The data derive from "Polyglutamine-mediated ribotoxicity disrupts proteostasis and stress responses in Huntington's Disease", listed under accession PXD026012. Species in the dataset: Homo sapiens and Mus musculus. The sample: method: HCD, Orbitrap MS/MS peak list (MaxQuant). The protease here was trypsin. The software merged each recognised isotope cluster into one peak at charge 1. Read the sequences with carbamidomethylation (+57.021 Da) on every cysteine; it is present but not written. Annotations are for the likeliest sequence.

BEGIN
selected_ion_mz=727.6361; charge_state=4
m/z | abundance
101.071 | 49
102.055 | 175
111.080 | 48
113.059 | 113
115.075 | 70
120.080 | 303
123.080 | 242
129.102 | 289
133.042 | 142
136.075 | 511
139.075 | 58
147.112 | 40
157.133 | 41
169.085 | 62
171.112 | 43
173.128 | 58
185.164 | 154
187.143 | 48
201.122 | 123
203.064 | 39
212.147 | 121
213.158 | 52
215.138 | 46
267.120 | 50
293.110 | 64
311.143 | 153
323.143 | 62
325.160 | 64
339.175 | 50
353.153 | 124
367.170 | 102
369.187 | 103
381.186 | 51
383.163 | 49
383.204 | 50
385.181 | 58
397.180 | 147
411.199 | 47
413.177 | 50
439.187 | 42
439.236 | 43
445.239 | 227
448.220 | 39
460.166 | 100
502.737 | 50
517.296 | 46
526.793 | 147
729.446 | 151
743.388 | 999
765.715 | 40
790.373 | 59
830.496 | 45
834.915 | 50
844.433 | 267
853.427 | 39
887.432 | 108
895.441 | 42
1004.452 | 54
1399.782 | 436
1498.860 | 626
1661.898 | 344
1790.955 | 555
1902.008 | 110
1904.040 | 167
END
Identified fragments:
  147.112 y1 +K
  517.296 y4 +LQE
  743.388 y6 +PE
  844.433 y7 +T
  1004.452 y8 +C
  502.737 y8^2
  213.158 b2 +VL
  830.496 b7
  1399.782 b12
  1498.860 b13 +V
  1661.898 b14 +Y
  1790.955 b15 +E
  1904.040 b16 +L
  129.102 y1-18
  185.164 a2
  293.110 int YE
  101.071 Q immonium
  102.055 E immonium
  120.080 F immonium
  133.042 C(cam) immonium
  136.075 Y immonium
Match: VLKDVKFPLMLDVYELCTPELQEK, 90%
PTMs: only the fixed ones; Elemental formula: C133H215N29O39S2; Calculated monoisotopic mass: 2906.5173 Da; Precursor error: -0.7 ppm; Explained intensity: 61%; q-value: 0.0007; Protein's organism: Mus musculus; Neutral mass: 2906.515 Da